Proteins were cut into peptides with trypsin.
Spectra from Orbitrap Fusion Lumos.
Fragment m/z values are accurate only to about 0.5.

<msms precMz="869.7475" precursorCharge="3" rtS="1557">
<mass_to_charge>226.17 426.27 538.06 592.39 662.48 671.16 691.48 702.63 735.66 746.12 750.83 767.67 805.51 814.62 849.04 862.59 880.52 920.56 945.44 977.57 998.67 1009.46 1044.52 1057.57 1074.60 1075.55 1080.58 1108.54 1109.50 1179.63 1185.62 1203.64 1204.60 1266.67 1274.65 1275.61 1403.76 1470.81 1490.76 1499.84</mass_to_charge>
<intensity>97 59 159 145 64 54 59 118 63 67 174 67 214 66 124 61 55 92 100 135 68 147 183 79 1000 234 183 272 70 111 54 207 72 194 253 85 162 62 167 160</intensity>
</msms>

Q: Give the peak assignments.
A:
ion	m/z
y5	592.39
y6 +V	691.48
y7 +N	805.51
y8 +D	920.56
y9 +G	977.57
y10 +P	1074.60
y10^2	538.06
y11 +E	1203.64
y12 +A	1274.65
y14 +PK	1499.84
y14^2	750.83
b7	880.52
b8 +E	1009.46
b9 +V	1108.54
b13^2	767.67
y11-H2O	1185.62
a9	1080.58
y10 13C	1075.55
b9 13C	1109.50
y11 13C	1204.60
y12 13C	1275.61

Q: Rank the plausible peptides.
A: TVEM(ox)HHEEVPKAEPGDNVGFNVR 99%